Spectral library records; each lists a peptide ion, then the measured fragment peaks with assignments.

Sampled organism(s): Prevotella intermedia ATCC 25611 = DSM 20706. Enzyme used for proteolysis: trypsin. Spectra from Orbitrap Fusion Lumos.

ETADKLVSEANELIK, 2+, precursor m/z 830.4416
120.080|8 129.102|76(y1-H2O) 130.086|14(y1-NH3) 136.075|21 147.113|42(y1)
175.119|8 185.092|9 187.071|10(int. AD) 197.128|9 213.087|18(b2-H2O)
226.118|28 231.097|11(b2) 238.119|12 244.093|11(int. NE) 244.129|25(int. DK)
260.197|37(y2) 277.154|8 284.124|15(b3-H2O) 297.155|11 315.130|9(int. EAN)
315.167|15(int. ADK) 328.169|13 353.145|11 357.176|13(int. NEL) 373.149|9
373.281|12(y3) 386.174|9 399.151|11(b4-H2O) 417.162|11(b4) 428.250|10(int. ADKL)
441.253|10 502.323|10(y4) 509.237|8 531.205|18 545.256|14(b5)
622.320|16 622.369|9(y11^2+) 627.263|9 630.272|9 635.300|10(b12-H2O^2+)
640.331|48(b6-H2O) 644.299|19 658.342|41(b6) 687.403|19(y6) 739.400|18(b7-H2O)
743.359|12 757.410|26(b7) 766.349|8 766.421|10 816.447|16(y7)
821.440|30(prec-H2O^2+) 903.479|94(y8) 1002.547|100(y9) 1005.498|15 1098.605|8(y10-NH3)
1104.563|13 1115.632|66(y10) 1158.566|10(b11) 1217.650|11 1243.727|13(y11)
1287.604|17(b12) 1358.747|9(y12) 1400.701|8(b13) 1401.701|8(b13 isotope)
Assignment confidence: 99%

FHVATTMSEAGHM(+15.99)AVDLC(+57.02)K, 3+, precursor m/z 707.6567
110.071|32(imm H) 120.080|6(imm F) 129.102|29(y1-H2O) 130.086|9(y1-NH3) 133.043|8(imm C(cam))
136.075|9 147.113|16(y1) 166.061|16 175.119|9 209.139|6(int. HV-CO)
212.118|6 215.138|7 237.134|5(int. HV) 256.129|5 257.139|19(a2)
259.103|7 268.108|20 272.171|7 285.134|100(b2) 307.143|23(y2)
322.187|5 373.218|7 384.203|33(b3) 420.227|14(y3) 439.204|7
455.239|5(b4) 467.198|7 472.287|6 535.253|11(y4) 542.797|8
543.295|12 582.226|7 606.826|7 634.322|5(y5) 637.300|6
674.357|11 675.359|32 686.418|12 698.355|5 698.854|16
705.358|8(y6) 788.393|8(y7-CH4SO) 802.362|6 828.394|5 833.485|18
833.862|5(y15^2+) 837.384|14(y16-CH4SO^2+) 851.871|5 852.390|6(y7) 869.385|11(y16^2+)
886.916|6(y17-CH4SO^2+) 918.915|7(y17^2+) 921.463|5 947.526|23 957.443|5
982.473|8(y9-CH4SO) 985.448|6 1046.473|6(y9) 1084.580|6 1085.576|7
1221.610|5 1269.582|5(y12-CH4SO) 1285.613|5 1318.534|6
Assignment confidence: 99%

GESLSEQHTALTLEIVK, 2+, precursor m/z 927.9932
103.083|11 104.447|12 108.201|11 108.712|11 109.462|13
110.071|17(imm H) 113.837|11 120.080|22 122.038|11 123.978|11
129.102|84(y1-H2O) 130.086|44(y1-NH3) 134.863|13 135.268|13 136.075|27
147.113|100(y1) 172.647|16 175.119|19 178.243|82 187.071|23(b2)
205.799|17 213.087|18 215.139|30(int. LT) 230.527|18 246.181|47(y2)
256.094|33(b3-H2O) 263.061|18 274.103|66(b3) 359.195|20 359.265|29(y3)
376.544|22 540.958|20 568.276|23(b11-H2O^2+) 619.614|20 627.801|23(b12^2+)
672.378|63 673.377|72 699.392|26 702.441|30(y6) 740.361|22
749.365|21 766.411|39 880.261|21 987.605|26(y9) 1051.520|23
1124.667|47(y10) 1153.557|30(b11) 1236.591|31(b12-H2O) 1317.640|26 1496.722|47(b14)
1497.720|51(b14 isotope)
Assignment confidence: 99%

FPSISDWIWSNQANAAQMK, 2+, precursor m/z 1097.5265
120.080|56(imm F) 129.102|49(y1-H2O) 136.076|57 147.113|31(y1) 159.091|25(imm W)
167.081|25(int. PS-H2O) 175.119|45 185.092|42(int. PS) 186.087|28(int. AN) 195.077|20
200.103|21(int. QA) 201.123|25(int. SI) 217.133|46(a2) 226.118|19 240.134|18
244.093|33 245.128|48(b2) 257.125|21(int. ANA) 258.145|19 259.075|39
276.102|31 278.114|33 278.153|28(y2) 280.165|29(int. PSI-H2O) 298.176|21(int. PSI)
314.150|72(b3-H2O) 332.161|60(b3) 367.198|20 385.209|19(int. PSIS) 387.134|34
388.201|24(y3-H2O) 389.146|37(int. SDW) 389.185|44(y3-NH3) 406.211|18(y3) 407.156|28
417.250|28 427.234|24(b4-H2O) 477.248|36(y4) 482.226|18 500.236|43(int. PSISD)
502.230|27(int. ISDW) 516.290|35 548.286|25(y5) 604.346|28 633.230|20
647.305|39(b6) 662.331|38(y6) 686.315|30(int. PSISDW) 733.367|58(y7) 805.390|34(a7)
833.387|23(b7) 975.466|37(y9) 1062.502|60(y10) 1148.633|19 1165.558|19
1182.578|30 1231.554|25(y11-NH3) 1248.581|100(y11) 1263.645|21 1280.643|21
1281.643|35 1361.666|40(y12) 1623.815|17 1749.800|21(y15)
Assignment confidence: 99%

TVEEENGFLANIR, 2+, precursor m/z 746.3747
101.071|7 102.055|12(imm E) 110.071|25 120.081|21(imm F) 129.102|100
130.086|16 136.076|47 147.113|27 158.092|6(y1-NH3) 159.091|7
169.134|8 171.113|8 173.129|55(a2) 175.119|47(y1) 187.145|19
197.129|12 201.124|33(b2) 213.087|9 215.139|8 225.124|7
226.119|6 228.135|9 229.119|9 234.145|6 241.083|12
242.151|7 242.188|9 244.094|6 245.078|7 250.083|7
258.145|8 259.094|8 267.109|9 269.125|9 300.157|6
473.286|13(y4) 514.227|18 586.370|19(y5) 603.315|14 660.853|21
687.856|17 716.851|6 730.350|7 733.439|10(y6) 737.373|31(prec-H2O^2+)
766.378|10 788.419|6 790.382|8 790.461|28(y7) 865.439|9
904.503|16(y8) 953.204|6 978.531|18 1033.547|19(y9) 1093.557|6
1120.573|10 1121.560|9 1162.590|12(y10) 1163.591|12(y10 isotope) 1164.600|12(y10 2nd isotope)
1199.659|6 1273.619|8(y11-H2O) 1291.632|32(y11) 1317.635|14(b12)
Assignment confidence: 99%